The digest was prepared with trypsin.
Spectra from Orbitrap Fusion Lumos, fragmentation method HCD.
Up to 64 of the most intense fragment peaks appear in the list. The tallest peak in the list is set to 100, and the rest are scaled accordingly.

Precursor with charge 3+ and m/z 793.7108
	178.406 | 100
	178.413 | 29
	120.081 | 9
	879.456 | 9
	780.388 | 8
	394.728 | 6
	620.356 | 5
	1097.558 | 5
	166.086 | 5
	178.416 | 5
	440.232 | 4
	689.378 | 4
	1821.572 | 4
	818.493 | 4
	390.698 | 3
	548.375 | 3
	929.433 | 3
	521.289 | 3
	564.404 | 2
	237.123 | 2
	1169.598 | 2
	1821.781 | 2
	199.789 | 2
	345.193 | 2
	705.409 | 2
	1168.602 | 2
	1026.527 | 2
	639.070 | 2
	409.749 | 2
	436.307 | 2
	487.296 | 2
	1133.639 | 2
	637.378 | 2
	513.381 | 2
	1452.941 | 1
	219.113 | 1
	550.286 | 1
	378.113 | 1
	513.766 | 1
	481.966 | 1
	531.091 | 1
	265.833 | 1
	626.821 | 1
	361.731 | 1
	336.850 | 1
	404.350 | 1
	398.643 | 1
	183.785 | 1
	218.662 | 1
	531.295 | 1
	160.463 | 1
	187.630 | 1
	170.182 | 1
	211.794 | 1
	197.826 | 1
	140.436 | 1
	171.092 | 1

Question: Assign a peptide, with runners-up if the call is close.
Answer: [TMTpro]-TDVC[Carbamidomethyl]VFAAQEDLETMQAF
Assignment confidence: 0.99
Runners-up: n/a

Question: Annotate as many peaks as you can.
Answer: 166.086 y1, 237.123 y2, 521.289 b2, 620.356 b3, 780.388 b4, 879.456 b5, 1026.527 b6, 1097.558 b7, 1168.602 b8, 219.113 y2-H2O, 120.081 imm F, 1169.598 b8 13C

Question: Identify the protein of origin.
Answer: eIF5-mimic protein 2 (BZW1, Q7L1Q6), residues 93 to 110.

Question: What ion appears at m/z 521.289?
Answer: The peak at m/z 521.289 comes from b2, that is, the first 2 residues (TD), charge 1+.

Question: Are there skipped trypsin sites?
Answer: No missed sites.